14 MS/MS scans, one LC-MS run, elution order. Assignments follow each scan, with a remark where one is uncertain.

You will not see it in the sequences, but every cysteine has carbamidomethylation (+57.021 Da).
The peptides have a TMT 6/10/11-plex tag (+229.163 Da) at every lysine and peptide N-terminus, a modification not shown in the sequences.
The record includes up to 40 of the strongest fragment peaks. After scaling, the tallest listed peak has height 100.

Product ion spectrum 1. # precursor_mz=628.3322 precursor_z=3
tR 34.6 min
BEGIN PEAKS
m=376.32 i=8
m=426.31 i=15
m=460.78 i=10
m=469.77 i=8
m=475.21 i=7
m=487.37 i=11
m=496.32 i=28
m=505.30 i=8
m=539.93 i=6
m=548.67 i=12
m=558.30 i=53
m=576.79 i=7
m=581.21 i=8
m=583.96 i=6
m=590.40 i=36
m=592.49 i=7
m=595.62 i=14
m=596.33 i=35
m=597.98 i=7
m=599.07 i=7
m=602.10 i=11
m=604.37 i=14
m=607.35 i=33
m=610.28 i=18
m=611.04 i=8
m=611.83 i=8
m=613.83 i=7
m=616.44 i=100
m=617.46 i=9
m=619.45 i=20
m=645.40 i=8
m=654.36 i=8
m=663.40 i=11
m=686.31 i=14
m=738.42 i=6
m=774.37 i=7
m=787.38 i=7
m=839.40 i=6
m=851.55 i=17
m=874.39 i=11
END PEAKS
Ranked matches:
1. GAEPPGISASTQPASAGR (confidence 0.99)
Share of listed intensity explained: 38%
Protein: Isoform 2 of Extended synaptotagmin-2 (ESYT2, A0FGR8-2)
Organism: Homo sapiens
Order not fixed by the main ion series: G1-E3, S8-A9, P13-R18
Fragment ions: b3 at 487.37, b9-H2O++ at 496.32, b9++ at 505.30, b10++ at 548.67, y6 at 558.30, b11-H2O++ at 590.40, y13++ at 602.10, b12-H2O++ at 654.36, b12++ or b5-H2O at 663.40, y7 at 686.31, b6 at 738.42, y8 at 787.38, b7 at 851.55, y9 at 874.39

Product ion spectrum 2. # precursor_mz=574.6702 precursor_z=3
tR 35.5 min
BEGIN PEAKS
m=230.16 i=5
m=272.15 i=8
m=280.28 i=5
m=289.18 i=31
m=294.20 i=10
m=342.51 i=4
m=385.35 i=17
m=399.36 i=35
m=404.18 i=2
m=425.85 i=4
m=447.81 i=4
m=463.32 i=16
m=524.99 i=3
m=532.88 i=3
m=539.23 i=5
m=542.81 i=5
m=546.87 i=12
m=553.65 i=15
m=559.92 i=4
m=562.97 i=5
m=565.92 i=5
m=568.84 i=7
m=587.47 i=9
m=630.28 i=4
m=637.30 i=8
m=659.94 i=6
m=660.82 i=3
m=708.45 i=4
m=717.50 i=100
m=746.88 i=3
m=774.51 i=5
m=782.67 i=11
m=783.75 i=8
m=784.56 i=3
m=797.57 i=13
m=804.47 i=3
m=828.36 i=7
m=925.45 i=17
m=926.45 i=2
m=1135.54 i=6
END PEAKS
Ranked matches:
1. KPLPPTPEDNR (confidence 0.99)
Share of listed intensity explained: 70%
Protein: Tyrosine-protein kinase ITK/TSK (ITK, Q08881)
Organism: Homo sapiens
Order not fixed by the main ion series: P2-L3, P5-T6, P7-E8
Fragment ions: y2-NH3 at 272.15, y2 at 289.18, b1++ at 294.20, b3++ at 399.36, y3 at 404.18, b4++ at 447.81, y8++ at 463.32, b6++ at 546.87, b1 at 587.47, y5 at 630.28, b8++ at 659.94, b9-H2O++ at 708.45, b9++ at 717.50, b10++ at 774.51, b3 at 797.57, y7 at 828.36, y8 at 925.45, y8 M+1 at 926.45, y10 at 1135.54

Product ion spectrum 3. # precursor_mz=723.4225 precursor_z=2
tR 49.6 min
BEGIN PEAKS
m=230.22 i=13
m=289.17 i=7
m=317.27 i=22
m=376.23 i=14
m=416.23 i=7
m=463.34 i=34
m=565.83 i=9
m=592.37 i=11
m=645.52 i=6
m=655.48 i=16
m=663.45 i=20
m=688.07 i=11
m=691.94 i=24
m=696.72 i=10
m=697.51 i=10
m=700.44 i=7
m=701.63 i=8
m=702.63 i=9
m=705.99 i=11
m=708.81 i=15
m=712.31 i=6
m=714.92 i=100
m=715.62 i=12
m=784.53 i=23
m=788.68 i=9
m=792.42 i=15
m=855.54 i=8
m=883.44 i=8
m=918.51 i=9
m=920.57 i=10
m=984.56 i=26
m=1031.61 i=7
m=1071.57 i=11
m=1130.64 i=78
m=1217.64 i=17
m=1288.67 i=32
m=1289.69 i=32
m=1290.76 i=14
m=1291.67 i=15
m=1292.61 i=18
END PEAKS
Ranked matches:
1. GEIGNQLEK (confidence 0.65)
Fragment ions: y1 at 376.23, b2 at 416.23, b5 at 700.44

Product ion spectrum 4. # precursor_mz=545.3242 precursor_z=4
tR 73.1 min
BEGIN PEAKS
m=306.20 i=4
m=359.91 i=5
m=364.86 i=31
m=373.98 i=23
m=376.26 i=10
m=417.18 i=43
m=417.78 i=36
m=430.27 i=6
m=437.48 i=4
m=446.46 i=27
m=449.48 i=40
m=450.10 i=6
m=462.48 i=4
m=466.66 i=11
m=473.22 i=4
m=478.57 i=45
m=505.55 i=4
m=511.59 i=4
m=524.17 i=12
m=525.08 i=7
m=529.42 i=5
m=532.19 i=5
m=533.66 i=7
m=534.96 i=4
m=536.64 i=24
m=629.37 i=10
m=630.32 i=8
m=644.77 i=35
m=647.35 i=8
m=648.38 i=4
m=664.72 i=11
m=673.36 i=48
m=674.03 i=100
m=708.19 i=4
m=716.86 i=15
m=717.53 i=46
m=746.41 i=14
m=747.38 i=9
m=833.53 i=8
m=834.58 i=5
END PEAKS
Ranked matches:
1. GSVSSVSPKPPSSFK (confidence 0.99)
Share of listed intensity explained: 46%
Protein: Denticleless protein homolog (DTL, Q9NZJ0)
Organism: Homo sapiens
Order not fixed by the main ion series: G1-V3, P8-K9, P10-F14
Fragment ions: y1 at 376.26, b7++ or y7+++ at 417.18, y6++ at 446.46, y8+++ at 449.48, b3 at 473.22, y9+++ at 478.57, b5-H2O at 629.37, b9++ at 644.77, b5 at 647.35, y8++ at 673.36, y9++ at 716.86, b6 at 746.41, b6 M+1 at 747.38, b7 at 833.53, b7 M+1 at 834.58

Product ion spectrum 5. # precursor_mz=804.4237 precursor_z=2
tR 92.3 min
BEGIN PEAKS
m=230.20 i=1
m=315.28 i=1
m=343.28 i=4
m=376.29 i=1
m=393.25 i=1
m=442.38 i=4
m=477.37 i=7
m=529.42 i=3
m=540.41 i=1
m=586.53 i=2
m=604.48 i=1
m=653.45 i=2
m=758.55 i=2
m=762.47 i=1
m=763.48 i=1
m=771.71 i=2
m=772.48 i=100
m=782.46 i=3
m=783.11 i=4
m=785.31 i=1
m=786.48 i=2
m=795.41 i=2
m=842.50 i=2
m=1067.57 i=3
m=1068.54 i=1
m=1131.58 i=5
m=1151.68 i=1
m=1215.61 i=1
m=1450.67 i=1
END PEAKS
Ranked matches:
1. YFLEM(+15.99)SDTK (confidence 0.90)
Share of listed intensity explained: 13%
Protein: Protein kinase C theta type (PRKCQ, Q04759)
Organism: Homo sapiens
Order not fixed by the main ion series: F2-L3, M5-D7
Fragment ions: y1 at 376.29, b1 at 393.25, y2 at 477.37, b3 at 653.45, b4 at 782.46, prec-H2O++ at 795.41, b7 at 1131.58

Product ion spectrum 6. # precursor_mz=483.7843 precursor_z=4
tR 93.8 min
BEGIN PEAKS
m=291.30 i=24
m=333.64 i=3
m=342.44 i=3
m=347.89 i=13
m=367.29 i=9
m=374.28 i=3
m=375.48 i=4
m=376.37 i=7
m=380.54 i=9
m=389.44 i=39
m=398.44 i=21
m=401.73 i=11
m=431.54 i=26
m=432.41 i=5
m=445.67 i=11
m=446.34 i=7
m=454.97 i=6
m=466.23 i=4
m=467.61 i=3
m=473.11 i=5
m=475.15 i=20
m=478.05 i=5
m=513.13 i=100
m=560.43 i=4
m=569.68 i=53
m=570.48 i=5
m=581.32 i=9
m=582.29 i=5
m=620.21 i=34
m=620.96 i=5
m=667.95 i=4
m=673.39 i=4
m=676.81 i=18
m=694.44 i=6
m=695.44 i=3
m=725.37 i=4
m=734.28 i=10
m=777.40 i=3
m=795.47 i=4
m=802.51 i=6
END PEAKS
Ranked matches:
1. HVDLTLYTMRPK (confidence 0.99)
Share of listed intensity explained: 67%
Protein: F-box/LRR-repeat protein 12 (FBXL12, Q9NXK8)
Organism: Homo sapiens
Order not fixed by the main ion series: T8-P11
Fragment ions: b3++ at 291.30, b4++ at 347.89, b1 at 367.29, y1 at 376.37, b5++ at 398.44, y5++ at 431.54, b6++ at 454.97, b2 at 466.23, y6++ at 513.13, y7++ at 569.68, b3 at 581.32, y8++ at 620.21, y9++ at 676.81, b4 at 694.44, y10++ at 734.28, b5 at 795.47

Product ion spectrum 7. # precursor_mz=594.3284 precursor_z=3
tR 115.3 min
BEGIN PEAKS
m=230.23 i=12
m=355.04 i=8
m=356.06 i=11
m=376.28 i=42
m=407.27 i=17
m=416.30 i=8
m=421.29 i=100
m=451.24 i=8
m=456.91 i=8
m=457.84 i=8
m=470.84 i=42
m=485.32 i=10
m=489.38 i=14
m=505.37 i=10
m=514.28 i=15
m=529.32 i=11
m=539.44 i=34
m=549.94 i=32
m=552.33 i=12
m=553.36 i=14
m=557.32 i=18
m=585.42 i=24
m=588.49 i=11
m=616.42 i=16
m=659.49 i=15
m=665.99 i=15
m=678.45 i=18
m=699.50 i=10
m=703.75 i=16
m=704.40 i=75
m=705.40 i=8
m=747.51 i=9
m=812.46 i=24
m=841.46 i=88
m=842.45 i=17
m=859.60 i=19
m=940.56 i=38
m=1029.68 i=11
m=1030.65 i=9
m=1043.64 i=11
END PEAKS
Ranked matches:
1. AANAFHVYQVYIR (confidence 0.99)
Share of listed intensity explained: 57%
Protein: Sorting nexin-29 (SNX29, Q8TEQ0)
Organism: Homo sapiens
Order not fixed by the main ion series: A1-A4, H6-Y8, I12-R13
Fragment ions: y6++ or b6++ at 421.29, y3 at 451.24, y7++ or b7++ at 470.84, a4 at 529.32, y8++ at 539.44, b8++ at 552.33, b4 at 557.32, prec-H2O+++ at 588.49, b9++ at 616.42, b10++ at 665.99, y5 at 678.45, b5 at 704.40, b11++ at 747.51, y6 or b6 at 841.46, y7 or b7 at 940.56

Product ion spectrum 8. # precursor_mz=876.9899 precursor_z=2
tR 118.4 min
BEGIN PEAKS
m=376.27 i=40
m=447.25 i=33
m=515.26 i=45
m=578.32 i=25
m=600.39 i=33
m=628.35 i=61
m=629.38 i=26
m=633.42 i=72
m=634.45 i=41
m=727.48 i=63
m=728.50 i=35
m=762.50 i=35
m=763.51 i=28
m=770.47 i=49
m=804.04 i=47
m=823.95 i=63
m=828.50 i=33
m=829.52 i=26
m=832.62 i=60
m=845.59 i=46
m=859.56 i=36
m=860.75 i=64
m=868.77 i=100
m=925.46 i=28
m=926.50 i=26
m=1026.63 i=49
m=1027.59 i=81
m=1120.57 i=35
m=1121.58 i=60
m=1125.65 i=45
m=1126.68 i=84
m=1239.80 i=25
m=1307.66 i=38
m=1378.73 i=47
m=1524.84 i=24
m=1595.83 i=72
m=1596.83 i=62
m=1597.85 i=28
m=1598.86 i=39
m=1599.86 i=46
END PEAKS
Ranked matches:
1. GNNIVTYEWAK (confidence 0.99)
Share of listed intensity explained: 34%
Protein: Helicase ARIP4 (RAD54L2, Q9Y4B4)
Organism: Homo sapiens
Order not fixed by the main ion series: G1-N3
Fragment ions: y1 at 376.27, y2 at 447.25, b3 at 515.26, a4 at 600.39, b4 at 628.35, b4 M+1 at 629.38, y3 at 633.42, b5 at 727.48, b5 M+1 at 728.50, y4 at 762.50, b6 at 828.50, y5 at 925.46, y6 at 1026.63, b8 at 1120.57, y7 at 1125.65

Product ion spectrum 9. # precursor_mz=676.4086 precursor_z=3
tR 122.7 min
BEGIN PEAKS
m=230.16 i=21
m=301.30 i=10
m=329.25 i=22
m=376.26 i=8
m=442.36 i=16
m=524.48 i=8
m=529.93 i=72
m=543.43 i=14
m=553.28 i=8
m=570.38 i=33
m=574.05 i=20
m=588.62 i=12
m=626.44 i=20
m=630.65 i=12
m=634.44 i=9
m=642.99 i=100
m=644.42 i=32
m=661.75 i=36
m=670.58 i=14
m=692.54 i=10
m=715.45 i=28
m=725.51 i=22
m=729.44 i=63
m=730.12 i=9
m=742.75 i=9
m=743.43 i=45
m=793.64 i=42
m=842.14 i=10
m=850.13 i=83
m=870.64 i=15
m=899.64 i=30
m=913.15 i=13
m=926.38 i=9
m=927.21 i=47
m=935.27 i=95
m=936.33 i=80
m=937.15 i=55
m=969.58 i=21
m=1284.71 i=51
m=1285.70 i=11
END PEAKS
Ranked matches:
1. VLTTVPEMKPQGLR (confidence 0.99)
Share of listed intensity explained: 62%
Protein: NK-tumor recognition protein (NKTR, P30414)
Organism: Homo sapiens
Order not fixed by the main ion series: P6-E7, M8-K9, P10-Q11
Fragment ions: a1 at 301.30, b1 at 329.25, b2 at 442.36, y7++ at 529.93, b3 at 543.43, y5-NH3 at 553.28, y5 at 570.38, b4-H2O at 626.44, y9++ at 642.99, b4 at 644.42, prec-H2O+++ at 670.58, y10++ at 692.54, a5 at 715.45, b5-H2O at 725.51, b9++ at 729.44, y11++ at 742.75, y12++ at 793.64, b11++ at 842.14, y13++ at 850.13, b12++ at 870.64, b13++ at 927.21, b7 at 969.58, y9 at 1284.71, y9 M+1 at 1285.70

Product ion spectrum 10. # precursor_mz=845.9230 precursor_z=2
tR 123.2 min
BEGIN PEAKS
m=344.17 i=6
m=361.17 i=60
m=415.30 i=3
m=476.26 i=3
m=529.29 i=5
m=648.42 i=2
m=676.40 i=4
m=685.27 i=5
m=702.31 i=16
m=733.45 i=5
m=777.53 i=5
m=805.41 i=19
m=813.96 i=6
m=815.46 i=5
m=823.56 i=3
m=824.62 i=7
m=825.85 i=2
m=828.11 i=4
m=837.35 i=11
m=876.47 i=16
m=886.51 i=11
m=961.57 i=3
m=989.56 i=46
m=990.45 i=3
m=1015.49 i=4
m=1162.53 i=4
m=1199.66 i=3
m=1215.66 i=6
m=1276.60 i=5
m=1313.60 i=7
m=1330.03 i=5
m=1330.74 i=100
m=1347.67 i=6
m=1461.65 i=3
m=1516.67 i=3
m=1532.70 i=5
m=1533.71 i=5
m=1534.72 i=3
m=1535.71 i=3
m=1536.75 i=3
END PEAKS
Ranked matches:
1. NANFEALPEDWR (confidence 0.99)
Share of listed intensity explained: 82%
Protein: Formin-binding protein 4 (FNBP4, Q8N3X1)
Organism: Homo sapiens
Order not fixed by the main ion series: P8-E9
Fragment ions: y2 at 361.17, b2 at 415.30, y3 at 476.26, b3 at 529.29, a4 at 648.42, b4 at 676.40, y5-NH3 at 685.27, y5 at 702.31, a5 at 777.53, b5 at 805.41, y6 at 815.46, b6 at 876.47, y7 at 886.51, a7 at 961.57, b7 at 989.56, b7 M+1 at 990.45, y8 at 1015.49, y9 at 1162.53, b9 at 1215.66, y10 at 1276.60, b10-NH3 at 1313.60, b10 at 1330.74, y11 at 1347.67, b11 at 1516.67

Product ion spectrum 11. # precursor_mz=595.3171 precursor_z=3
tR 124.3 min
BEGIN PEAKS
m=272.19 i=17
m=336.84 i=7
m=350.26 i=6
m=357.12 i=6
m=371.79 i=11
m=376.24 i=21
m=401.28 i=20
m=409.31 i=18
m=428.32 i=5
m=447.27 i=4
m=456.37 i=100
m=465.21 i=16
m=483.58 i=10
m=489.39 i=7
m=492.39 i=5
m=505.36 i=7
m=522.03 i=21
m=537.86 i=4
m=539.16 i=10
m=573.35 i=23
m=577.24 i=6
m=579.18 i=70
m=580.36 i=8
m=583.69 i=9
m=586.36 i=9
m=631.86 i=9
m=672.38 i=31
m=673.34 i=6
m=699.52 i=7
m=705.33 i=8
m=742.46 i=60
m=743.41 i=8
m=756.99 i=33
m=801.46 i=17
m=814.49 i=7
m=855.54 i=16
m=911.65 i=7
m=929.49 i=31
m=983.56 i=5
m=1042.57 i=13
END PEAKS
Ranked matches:
1. MPDVEQLYGLHPR (confidence 0.99)
Share of listed intensity explained: 81%
Protein: F-box only protein 38 (FBXO38, Q6PIJ6)
Organism: Homo sapiens
Order not fixed by the main ion series: M1-D3, P12-R13
Fragment ions: y2 at 272.19, y6++ or y9+++ at 371.79, b5++ at 401.28, y3 at 409.31, y7++ at 428.32, b6-H2O++ at 456.37, b6++ at 465.21, y8++ at 492.39, y4-NH3 at 505.36, b7++ at 522.03, b3 at 573.35, y5 at 579.18, y5 M+1 at 580.36, b9++ at 631.86, b4 at 672.38, b4 M+1 at 673.34, y6 at 742.46, y6 M+1 at 743.41, b11++ at 756.99, b5 at 801.46, y7 at 855.54, b6 at 929.49, y8 at 983.56, b7 at 1042.57

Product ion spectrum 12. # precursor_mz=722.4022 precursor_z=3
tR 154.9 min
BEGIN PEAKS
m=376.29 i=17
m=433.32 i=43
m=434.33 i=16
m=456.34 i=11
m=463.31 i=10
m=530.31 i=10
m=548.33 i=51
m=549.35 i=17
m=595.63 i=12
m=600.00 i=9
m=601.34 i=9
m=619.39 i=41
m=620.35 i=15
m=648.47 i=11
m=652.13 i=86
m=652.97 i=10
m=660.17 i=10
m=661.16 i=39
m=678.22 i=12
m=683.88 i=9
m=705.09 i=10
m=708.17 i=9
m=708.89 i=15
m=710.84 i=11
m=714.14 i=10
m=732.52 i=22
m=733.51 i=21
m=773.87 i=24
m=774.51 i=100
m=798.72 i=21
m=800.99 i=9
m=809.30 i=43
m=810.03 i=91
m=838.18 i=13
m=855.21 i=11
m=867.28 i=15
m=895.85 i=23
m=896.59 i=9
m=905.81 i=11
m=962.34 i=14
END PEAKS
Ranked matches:
1. LISCSGDTGSLILADGK (confidence 0.99)
Share of listed intensity explained: 51%
Protein: Neutral alpha-glucosidase C (GANC, Q8TET4)
Organism: Homo sapiens
Order not fixed by the main ion series: L1-I2, S3-G6, D7-L11
Fragment ions: y1 at 376.29, y2 at 433.32, y2 M+1 at 434.33, b2 at 456.34, y3-H2O at 530.31, y3 at 548.33, y3 M+1 at 549.35, y4-H2O at 601.34, y4 at 619.39, y4 M+1 at 620.35, b11-H2O++ at 652.13, y11++ at 660.17, b11++ at 661.16, y5 at 732.52, b13++ at 773.87, b14++ at 809.30, b15++ at 867.28

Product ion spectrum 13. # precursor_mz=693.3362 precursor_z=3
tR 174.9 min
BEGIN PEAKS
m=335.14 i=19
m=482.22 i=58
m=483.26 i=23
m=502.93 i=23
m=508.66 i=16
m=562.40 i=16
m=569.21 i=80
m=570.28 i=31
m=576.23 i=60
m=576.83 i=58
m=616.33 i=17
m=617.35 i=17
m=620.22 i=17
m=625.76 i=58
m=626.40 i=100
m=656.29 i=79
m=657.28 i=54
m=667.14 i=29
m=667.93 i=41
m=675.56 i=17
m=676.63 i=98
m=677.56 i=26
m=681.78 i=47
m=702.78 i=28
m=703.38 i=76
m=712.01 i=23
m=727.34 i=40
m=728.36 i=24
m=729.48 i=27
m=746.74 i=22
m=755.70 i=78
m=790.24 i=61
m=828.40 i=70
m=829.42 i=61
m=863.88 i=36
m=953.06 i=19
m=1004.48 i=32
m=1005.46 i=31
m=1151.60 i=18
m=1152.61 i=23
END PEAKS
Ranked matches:
1. GSLELCDFVTASSFCR (confidence 0.99)
Share of listed intensity explained: 55%
Protein: U3 small nucleolar ribonucleoprotein protein IMP3 (IMP3, Q9NV31)
Organism: Homo sapiens
Order not fixed by the main ion series: G1-E4, C6-D7, C15-R16
Fragment ions: y2 at 335.14, y3 at 482.22, y3 M+1 at 483.26, b7++ at 502.93, y4 at 569.21, y4 M+1 at 570.28, b8++ at 576.23, b4 at 616.33, b9++ at 625.76, y5 at 656.29, y11++ at 675.56, b10++ at 676.63, b11-H2O++ at 702.78, b11++ at 712.01, y6 at 727.34, y6 M+1 at 728.36, b5 at 729.48, b12++ at 755.70, y7 at 828.40, b7 at 1004.48, b8 at 1151.60

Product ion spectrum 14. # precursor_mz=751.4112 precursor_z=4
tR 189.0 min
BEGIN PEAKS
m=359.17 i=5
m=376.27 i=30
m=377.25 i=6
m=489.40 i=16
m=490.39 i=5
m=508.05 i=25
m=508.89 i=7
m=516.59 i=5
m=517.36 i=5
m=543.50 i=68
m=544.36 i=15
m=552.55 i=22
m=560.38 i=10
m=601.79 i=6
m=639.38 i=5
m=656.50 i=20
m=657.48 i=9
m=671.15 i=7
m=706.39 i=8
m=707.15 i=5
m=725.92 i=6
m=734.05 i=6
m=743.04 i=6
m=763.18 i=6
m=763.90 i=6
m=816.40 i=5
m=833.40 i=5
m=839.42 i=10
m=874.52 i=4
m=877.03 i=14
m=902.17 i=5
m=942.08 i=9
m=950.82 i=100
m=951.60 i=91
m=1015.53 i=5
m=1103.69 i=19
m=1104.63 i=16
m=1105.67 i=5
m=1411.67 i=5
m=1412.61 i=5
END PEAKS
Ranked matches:
1. LTLVCESAPGPITMDLTGDLEALK (confidence 0.90)
Share of listed intensity explained: 54%
Protein: Rho GDP-dissociation inhibitor 2 (ARHGDIB, P52566)
Organism: Homo sapiens
Order not fixed by the main ion series: L1-V4, C5-A8, G10-E21
Fragment ions: y1 at 376.27, y1 M+1 at 377.25, y2 at 489.40, y2 M+1 at 490.39, b8-H2O++ or y3-NH3 at 543.50, b8++ at 552.55, y3 at 560.38, b4 at 656.50, b4 M+1 at 657.48, y15++ at 902.17, y16++ at 950.82, b8 at 1103.69, b8 M+1 at 1104.63

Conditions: Material from Homo sapiens was analysed. Conditions of this sample: run type: fraction series; strain: Jurkat; material: cells; health: T-cell acute lymphoblastic leukemia cell line; time: 4 hours; tmt channels: vehicle (DMSO) x3, ALV1 1 µM, ALV2 1 µM; fraction: 7. Proteins were proteolysed with trypsin. The instrument in this experiment was Orbitrap Fusion Lumos; ions were fragmented by CID. Low-resolution MS/MS; allow 0.5 m/z on fragment masses.